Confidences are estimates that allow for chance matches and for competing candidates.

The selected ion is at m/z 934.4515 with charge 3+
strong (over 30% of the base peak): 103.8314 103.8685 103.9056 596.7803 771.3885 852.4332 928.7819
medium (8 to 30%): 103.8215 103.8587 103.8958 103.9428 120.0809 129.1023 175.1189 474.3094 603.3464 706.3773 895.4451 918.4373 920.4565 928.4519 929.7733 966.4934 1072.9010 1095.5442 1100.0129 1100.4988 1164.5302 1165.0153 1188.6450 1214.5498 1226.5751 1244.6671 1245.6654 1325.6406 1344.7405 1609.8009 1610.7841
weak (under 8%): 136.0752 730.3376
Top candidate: MDKDRFRQDLGNVMEAYEEVLSR, good, 90%
Modifications: none
Chemical formula: C118H189N35O40S2
Calculated mass: 2800.3272 Da
Mass error: +1.9 ppm
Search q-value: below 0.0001
Order not fixed by the main ion series: M1-D2, K3-D9, L10-N12, Y17-E18, V20-S22
Peak identities:
* 120.08 = imm. F
* 136.08 = imm. Y
* 175.12 = y1
* 474.31 = y4
* 596.78 = b9 2+
* 603.35 = y5
* 730.34 = b12-NH3 2+
* 852.43 = y21 3+
* 895.45 = y7
* 918.44 = b15 2+
* 928.45 = prec-H2O 3+
* 928.78 = prec-NH3 3+
* 966.49 = y8
* 1095.54 = y9
* 1100.01 = b18 2+
* 1164.53 = b19 2+
* 1226.58 = y10
* 1325.64 = y11
* 1609.80 = y14

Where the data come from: This sample is of Akkermansia muciniphila ATCC BAA-835 origin. The sample: strain: MucT (ATCC BAA-835); material: cells; medium: basal medium; treatment: vehicle control; time: 12 h. Protease: trypsin. MS/MS on Orbitrap Exploris 480, fragmentation by HCD.